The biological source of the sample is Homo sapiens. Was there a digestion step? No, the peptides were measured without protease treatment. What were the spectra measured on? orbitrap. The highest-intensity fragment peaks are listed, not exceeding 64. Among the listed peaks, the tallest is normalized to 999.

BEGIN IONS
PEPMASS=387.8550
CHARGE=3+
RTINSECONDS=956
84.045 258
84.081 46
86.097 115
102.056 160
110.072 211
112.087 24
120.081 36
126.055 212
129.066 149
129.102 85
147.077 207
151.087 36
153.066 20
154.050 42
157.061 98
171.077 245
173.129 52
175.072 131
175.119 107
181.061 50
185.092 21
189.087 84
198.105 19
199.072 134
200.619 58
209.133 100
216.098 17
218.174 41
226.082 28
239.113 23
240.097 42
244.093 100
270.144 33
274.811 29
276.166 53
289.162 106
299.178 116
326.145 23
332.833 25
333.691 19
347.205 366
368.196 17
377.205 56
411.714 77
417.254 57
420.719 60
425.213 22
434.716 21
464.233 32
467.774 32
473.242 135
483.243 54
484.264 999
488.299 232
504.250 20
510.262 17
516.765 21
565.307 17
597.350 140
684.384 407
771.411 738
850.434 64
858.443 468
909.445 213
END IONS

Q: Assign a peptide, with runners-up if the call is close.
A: ESSSSSLHATR 0.99

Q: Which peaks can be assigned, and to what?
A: immonium E-H2O 84.045; immonium L/I 86.097; a1 102.056; immonium H 110.072; immonium R-NH3 112.087; SS-CO internal 147.077; SS-H2O internal 157.061; SS internal 175.072; y1 175.119; a2 189.087; b2-H2O 199.072; y2 276.166; y5^2 299.178; y6-H2O^2 333.691; y3 347.205; y7-H2O^2 377.205; y8-H2O^2 420.719; SSLH internal 425.213; y9-H2O^2 464.233; y9^2 473.242; y4 484.264; y5 597.350; y6 684.384; y7 771.411; y8 858.443

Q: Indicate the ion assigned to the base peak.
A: Peak m/z 484.264 -> y4: the last 4 residues (HATR), charge 1+.